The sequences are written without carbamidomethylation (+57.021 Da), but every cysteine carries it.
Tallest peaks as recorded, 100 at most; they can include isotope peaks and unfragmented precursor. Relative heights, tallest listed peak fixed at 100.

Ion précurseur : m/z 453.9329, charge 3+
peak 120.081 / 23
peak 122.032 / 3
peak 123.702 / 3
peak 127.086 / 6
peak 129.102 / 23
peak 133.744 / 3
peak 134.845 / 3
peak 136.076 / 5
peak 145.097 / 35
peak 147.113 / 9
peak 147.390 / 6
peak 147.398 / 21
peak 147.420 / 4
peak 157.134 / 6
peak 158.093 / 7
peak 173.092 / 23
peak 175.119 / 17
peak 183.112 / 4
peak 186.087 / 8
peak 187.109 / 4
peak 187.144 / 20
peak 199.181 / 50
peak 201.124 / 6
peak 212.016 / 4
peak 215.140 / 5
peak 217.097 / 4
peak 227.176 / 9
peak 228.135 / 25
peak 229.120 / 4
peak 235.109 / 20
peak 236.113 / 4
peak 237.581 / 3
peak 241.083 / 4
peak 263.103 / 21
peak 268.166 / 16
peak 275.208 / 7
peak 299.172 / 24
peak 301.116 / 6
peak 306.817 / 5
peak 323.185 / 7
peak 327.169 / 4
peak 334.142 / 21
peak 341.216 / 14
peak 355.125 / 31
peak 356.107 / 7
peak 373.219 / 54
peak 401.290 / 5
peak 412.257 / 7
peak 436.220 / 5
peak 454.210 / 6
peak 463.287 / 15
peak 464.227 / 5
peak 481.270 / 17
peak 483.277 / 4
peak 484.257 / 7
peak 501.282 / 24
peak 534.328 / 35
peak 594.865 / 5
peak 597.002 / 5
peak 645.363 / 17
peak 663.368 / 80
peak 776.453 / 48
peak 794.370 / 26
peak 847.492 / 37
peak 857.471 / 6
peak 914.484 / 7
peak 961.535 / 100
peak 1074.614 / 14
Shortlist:
* ATLINAIEASTKK (99%)
Monoisotopic mass: 1358.7769 Da
Cleavages seen: 10 of 12
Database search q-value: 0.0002
Protein: Pyrroline-5-carboxylate reductase (LOC113496805, A0A7E5VUL6)
Taxon: Trichoplusia ni
Peaks accounted for:
  129.102 y1-18
  145.097 a2
  147.113 y1
  158.093 int(NA-28)
  173.092 b2
  186.087 int(NA)
  187.144 int(TL-28)
  199.181 int(LI-28)
  215.140 int(TL)
  227.176 int(LI)
  228.135 int(IN)
  268.166 b3-18
  275.208 y2
  299.172 int(INA)
  323.185 y6-18^2
  341.216 int(LIN)
  412.257 int(LINA)
  463.287 y4
  481.270 y9^2
  534.328 y5
  645.363 y6-18
  663.368 y6
  776.453 y7
  847.492 y8
  961.535 y9
  1074.614 y10

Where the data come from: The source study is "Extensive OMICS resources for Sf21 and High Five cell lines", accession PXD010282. The study's record names Spodoptera frugiperda and Trichoplusia ni. Experimental condition: strain: High Five; material: cells; extract: tryptic peptides, high pH reversed-phase prefractionated; method: MaxQuant Andromeda peak list, HCD FTMS. Digested with trypsin. The software merged each recognised isotope cluster into one peak at charge 1.